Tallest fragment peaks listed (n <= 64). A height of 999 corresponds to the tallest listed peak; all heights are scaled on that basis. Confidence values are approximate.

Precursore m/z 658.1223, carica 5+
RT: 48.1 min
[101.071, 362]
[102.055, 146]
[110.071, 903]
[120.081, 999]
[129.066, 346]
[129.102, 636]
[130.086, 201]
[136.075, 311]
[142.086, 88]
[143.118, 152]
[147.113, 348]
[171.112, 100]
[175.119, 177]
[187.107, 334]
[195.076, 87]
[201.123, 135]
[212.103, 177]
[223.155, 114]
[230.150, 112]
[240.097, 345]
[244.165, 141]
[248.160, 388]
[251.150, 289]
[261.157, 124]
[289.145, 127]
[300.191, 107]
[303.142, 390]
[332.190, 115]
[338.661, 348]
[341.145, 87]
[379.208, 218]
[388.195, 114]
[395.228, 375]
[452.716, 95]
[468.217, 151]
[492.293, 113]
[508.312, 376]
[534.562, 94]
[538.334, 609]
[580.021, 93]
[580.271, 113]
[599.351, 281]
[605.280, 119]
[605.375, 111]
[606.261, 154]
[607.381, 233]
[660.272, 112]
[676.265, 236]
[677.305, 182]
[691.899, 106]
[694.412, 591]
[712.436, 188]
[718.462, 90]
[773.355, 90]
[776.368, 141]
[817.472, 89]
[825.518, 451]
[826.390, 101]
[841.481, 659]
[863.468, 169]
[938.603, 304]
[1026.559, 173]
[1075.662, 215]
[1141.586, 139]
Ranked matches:
* QQTQHAVEGDC(cam)DIHVLK(cm)QDGQFSVLFTK: outside chance
Observed mass: 3285.575 Da
Peaks accounted for: imm. F 120.081, imm. H 110.071, y(7) 841.481, y(1)-H2O 129.102, y(6) 694.412, b(5)-H2O++ 303.142, y(2) 248.160, y(4) 508.312, y(3) 395.228, a(1) 101.071, y(1) 147.113, b(6)-H2O++ 338.661, b(2)-NH3 240.097, int(SV) 187.107, int(IH) 251.150, b(12)-H2O++ 676.265, y(5) 607.381, y(1)-NH3 130.086, b(6)-NH3 677.305, y(9) 1026.559, b(5)-NH3 606.261, int(AV-CO) 143.118, b(4)-H2O 468.217, imm. E 102.055, b(7)-NH3 776.368, y(10) 1141.586, int(LF) 261.157, b(5)-H2O 605.280, b(7)-H2O++ 388.195, int(IH-CO) 223.155, y(2)-H2O 230.150, int(LK(cm)) 300.191, int(AV) 171.112, b(8)-H2O++ 452.716, b(20)+++ 773.355, b(3)-NH3 341.145

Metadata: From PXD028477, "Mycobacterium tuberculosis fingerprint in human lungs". Organisms in this study: Homo sapiens and Mycobacterium tuberculosis H37Rv. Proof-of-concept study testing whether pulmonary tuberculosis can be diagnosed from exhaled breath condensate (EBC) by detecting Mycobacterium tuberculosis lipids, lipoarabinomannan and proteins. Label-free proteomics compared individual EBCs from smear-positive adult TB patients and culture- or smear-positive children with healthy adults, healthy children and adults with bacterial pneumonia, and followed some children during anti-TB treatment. Conditions of this sample: material: exhaled breath condensate; extract: total protein, trypsin digest. Proteolytic enzyme: trypsin. Spectrometer: Q Exactive HF-X.